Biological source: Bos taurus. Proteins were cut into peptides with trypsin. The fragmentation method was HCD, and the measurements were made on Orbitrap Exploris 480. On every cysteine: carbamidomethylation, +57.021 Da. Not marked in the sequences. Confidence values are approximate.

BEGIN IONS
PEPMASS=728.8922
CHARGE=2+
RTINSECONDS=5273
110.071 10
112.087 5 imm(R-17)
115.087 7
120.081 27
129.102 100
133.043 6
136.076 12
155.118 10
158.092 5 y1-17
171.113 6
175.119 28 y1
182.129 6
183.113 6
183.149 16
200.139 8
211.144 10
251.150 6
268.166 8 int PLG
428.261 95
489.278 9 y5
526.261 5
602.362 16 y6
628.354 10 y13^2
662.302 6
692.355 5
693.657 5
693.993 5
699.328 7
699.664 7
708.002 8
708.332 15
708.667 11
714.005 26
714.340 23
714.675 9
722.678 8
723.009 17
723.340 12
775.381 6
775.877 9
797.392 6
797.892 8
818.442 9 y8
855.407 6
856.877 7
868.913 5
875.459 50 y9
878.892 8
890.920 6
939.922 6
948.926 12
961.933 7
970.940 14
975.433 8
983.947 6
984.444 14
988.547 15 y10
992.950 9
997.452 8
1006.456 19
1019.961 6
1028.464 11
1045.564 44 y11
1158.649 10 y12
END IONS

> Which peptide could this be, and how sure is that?
GGSPLGLGTDIGGSIR
Posterior probability: 99%
Not ruled out: -